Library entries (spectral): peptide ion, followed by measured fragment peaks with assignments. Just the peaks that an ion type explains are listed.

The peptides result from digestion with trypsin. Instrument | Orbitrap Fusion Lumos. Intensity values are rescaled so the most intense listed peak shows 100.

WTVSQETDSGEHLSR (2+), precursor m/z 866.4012
(159.092 33) <immonium W>
(175.119 13) <y1>
(216.097 7) <internal-SQ>
(260.140 18) <a2>
(262.153 19) <y2>
(270.125 54) <b2-H2O>
(288.136 29) <b2>
(345.141 6) <internal-SQE>
(369.193 24) <b3-H2O>
(375.237 14) <y3>
(512.297 25) <y4>
(621.280 13) <y11-NH3^2>
(673.305 12) <y12^2>
(698.359 17) <y6>
(714.331 8) <y13-NH3^2>
(785.392 53) <y7>
(857.893 7) <precursor-NH3^2>
(900.419 26) <y8>
(1001.466 58) <y9>
(1112.502 16) <y10-H2O>
(1130.505 59) <y10>
(1241.548 13) <y11-NH3>
(1258.565 32) <y11>
(1327.587 9) <y12-H2O>
(1328.590 10) <y12-NH3>
(1345.600 100) <y12>
(1427.646 6) <y13-NH3>
(1444.669 34) <y13>
(1545.712 11) <y14>
Certainty: 0.99